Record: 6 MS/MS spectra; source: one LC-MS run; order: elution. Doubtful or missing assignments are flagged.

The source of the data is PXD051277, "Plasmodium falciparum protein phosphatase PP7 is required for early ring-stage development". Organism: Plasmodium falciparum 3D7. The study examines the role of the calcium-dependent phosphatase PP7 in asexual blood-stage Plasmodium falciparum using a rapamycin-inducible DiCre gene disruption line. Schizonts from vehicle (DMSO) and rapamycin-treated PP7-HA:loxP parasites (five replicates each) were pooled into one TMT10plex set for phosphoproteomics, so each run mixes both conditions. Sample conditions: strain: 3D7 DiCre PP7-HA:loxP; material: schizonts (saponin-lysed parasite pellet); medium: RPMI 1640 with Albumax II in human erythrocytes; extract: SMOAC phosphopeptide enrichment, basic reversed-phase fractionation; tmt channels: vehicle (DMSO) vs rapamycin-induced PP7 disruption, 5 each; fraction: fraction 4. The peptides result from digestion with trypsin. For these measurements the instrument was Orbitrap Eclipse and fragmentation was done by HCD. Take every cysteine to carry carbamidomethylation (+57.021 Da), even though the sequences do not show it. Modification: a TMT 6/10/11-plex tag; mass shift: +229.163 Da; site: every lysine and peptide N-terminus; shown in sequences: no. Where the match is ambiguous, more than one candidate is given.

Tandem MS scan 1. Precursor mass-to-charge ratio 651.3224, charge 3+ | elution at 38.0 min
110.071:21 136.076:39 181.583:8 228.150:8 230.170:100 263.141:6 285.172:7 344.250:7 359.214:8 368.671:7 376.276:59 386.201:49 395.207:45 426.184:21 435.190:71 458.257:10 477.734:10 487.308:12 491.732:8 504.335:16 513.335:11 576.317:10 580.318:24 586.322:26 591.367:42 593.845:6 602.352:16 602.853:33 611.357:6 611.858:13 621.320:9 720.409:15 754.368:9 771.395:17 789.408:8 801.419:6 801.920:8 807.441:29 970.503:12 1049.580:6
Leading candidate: RS(ph)NSDIYSESQK [95%]
Matched peaks: imm(Y) = 136.08; b2-H3PO4++ = 228.15; whole tag = 230.17; b3-H3PO4++ = 285.17; b4-H2O++ = 368.67; y1+ = 376.28; b5-H3PO4++ = 386.20; b5-H2O++ = 426.18; b5++ = 435.19; y2-NH3+ = 487.31; b6++ = 491.73; y2+ = 504.34; y3+ = 591.37; y4+ = 720.41; b5-H3PO4+ = 771.40; y5+ = 807.44; y6+ = 970.50

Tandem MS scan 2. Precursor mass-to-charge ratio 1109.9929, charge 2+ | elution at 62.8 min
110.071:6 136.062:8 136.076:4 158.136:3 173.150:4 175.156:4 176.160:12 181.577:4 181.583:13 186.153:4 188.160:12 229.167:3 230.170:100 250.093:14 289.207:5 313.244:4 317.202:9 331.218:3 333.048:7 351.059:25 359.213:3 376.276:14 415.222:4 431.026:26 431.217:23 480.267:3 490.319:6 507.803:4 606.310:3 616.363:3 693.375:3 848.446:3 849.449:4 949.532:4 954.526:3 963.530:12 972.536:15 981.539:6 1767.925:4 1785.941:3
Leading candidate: SYGS(ph)NKS(ph)YGS(ph)NK [35%]; SYGS(ph)NKSY(ph)GS(ph)NK [30%]; SYGSNKS(ph)Y(ph)GS(ph)NK [10%]; SYGS(ph)NKS(ph)Y(ph)GSNK [10%]
Matched peaks, assuming the first: imm(Y) = 136.08; whole tag = 230.17; a1+ = 289.21; b1+ = 317.20; y1+ = 376.28; b2+ = 480.27; y2+ = 490.32; b4-H3PO4+ = 606.31; y4-H3PO4+ = 616.36

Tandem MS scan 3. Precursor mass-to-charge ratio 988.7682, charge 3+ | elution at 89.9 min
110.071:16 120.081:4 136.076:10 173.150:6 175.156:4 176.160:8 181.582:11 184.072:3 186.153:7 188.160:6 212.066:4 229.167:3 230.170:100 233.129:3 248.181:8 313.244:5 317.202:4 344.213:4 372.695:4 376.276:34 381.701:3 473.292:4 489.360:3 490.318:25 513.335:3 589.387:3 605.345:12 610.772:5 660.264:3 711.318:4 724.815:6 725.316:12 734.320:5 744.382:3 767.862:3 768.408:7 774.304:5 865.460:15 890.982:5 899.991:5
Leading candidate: SS(ph)RSDY(ph)SEDNNLLNNPYDNK with an M+1 precursor [20%]; SSRS(ph)DY(ph)SEDNNLLNNPYDNK with an M+1 precursor [20%]; SS(ph)RSDYS(ph)EDNNLLNNPYDNK with an M+1 precursor [15%]; SSRS(ph)DYS(ph)EDNNLLNNPYDNK with an M+1 precursor [15%]
Matched peaks, assuming the first: imm(Y) = 136.08; whole tag = 230.17; b1+ = 317.20; b5-H3PO4++ = 372.70; y1+ = 376.28; y2-NH3+ = 473.29; y2+ = 490.32; y3+ = 605.35; b5-H3PO4+ = 744.38; y4+ = 768.41; y5+ = 865.46

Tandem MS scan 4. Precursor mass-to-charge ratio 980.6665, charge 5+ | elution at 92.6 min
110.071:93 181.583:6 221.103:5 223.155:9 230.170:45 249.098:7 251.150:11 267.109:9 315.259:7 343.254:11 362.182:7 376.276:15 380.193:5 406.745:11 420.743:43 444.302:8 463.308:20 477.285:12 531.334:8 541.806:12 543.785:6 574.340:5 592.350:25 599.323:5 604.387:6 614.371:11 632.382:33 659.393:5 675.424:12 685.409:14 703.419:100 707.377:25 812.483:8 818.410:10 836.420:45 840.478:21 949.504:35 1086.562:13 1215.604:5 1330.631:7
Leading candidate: ITSTAHLENNT(ph)NNQGN(deam)GKDEYASDTLLQDEHLEDESK [35%]; ITSTAHLEN(deam)NT(ph)NNQGNGKDEYASDTLLQDEHLEDESK [20%]; ITSTAHLENN(deam)T(ph)NNQGNGKDEYASDTLLQDEHLEDESK [5%]; ITSTAHLENNT(ph)N(deam)NQGNGKDEYASDTLLQDEHLEDESK [5%]
Matched peaks, assuming the first: imm(H) = 110.07; y2-H2O++ = 223.16; whole tag = 230.17; int(EH-H2O) = 249.10; int(HL) = 251.15; int(EH) = 267.11; a1+ = 315.26; b1+ = 343.25; int(HLE-H2O) = 362.18; y1+ = 376.28; int(HLE) = 380.19; b6++ = 420.74; b2+ = 444.30; y2+ = 463.31; b7++ = 477.29; b3+ = 531.33; b8++ = 541.81; y7++ = 543.79; y3-H2O+ = 574.34; y3+ = 592.35; a4+ = 604.39; b4-H2O+ = 614.37; b4+ = 632.38; a5+ = 675.42; b5-H2O+ = 685.41; b5+ = 703.42; y4+ = 707.38; a6+ = 812.48; y5-H2O+ = 818.41; y5+ = 836.42; b6+ = 840.48; y6+ = 949.50; y7+ = 1086.56; y8+ = 1215.60; y9+ = 1330.63

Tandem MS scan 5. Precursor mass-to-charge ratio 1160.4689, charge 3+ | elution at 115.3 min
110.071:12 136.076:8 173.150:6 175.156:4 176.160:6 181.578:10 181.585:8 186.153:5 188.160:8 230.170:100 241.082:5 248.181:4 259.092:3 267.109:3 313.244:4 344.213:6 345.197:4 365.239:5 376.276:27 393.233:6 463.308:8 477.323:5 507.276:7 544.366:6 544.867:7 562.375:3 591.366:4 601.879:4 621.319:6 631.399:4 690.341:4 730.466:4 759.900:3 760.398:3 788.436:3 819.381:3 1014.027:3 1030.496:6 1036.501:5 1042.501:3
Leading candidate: YNNS(ph)EYS(ph)YNS(ph)DEEDDKVS(ph)VSK [20%]; YNNS(ph)EY(ph)S(ph)YNSDEEDDKVS(ph)VSK [15%]; YNNS(ph)EY(ph)SYNS(ph)DEEDDKVS(ph)VSK [15%]; YNNS(ph)EYS(ph)Y(ph)NSDEEDDKVS(ph)VSK [15%]
Matched peaks, assuming the first: imm(Y) = 136.08; whole tag = 230.17; a1+ = 365.24; y1+ = 376.28; b1+ = 393.23; y2+ = 463.31; b2+ = 507.28; y3-H2O+ = 544.37; y3+ = 562.38; y7-H3PO4++ = 601.88; b3+ = 621.32; y4-H3PO4+ = 631.40; b4-H3PO4+ = 690.34; y5-H3PO4+ = 730.47; y10-H3PO4++ = 788.44; b5-H3PO4+ = 819.38

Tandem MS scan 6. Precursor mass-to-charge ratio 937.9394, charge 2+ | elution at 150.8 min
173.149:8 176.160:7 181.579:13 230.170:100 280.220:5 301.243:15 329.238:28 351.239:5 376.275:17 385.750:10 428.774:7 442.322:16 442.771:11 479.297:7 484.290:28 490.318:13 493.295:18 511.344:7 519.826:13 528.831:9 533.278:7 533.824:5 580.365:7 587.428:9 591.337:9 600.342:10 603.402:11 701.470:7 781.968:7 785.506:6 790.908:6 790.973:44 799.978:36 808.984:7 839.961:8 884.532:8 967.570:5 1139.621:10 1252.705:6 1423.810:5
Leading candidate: VLS(ph)S(ph)SES(ph)ILNK [50%]; VLS(ph)SS(ph)ES(ph)ILNK [35%]; VLSS(ph)S(ph)ES(ph)ILNK [5%]; VLS(ph)S(ph)S(ph)ESILNK [5%]
Matched peaks, assuming the first: whole tag = 230.17; a1+ = 301.24; b1+ = 329.24; y1+ = 376.28; b2+ = 442.32; y2+ = 490.32; b3-H3PO4+ = 511.34; y3+ = 603.40; y5-H3PO4+ = 785.51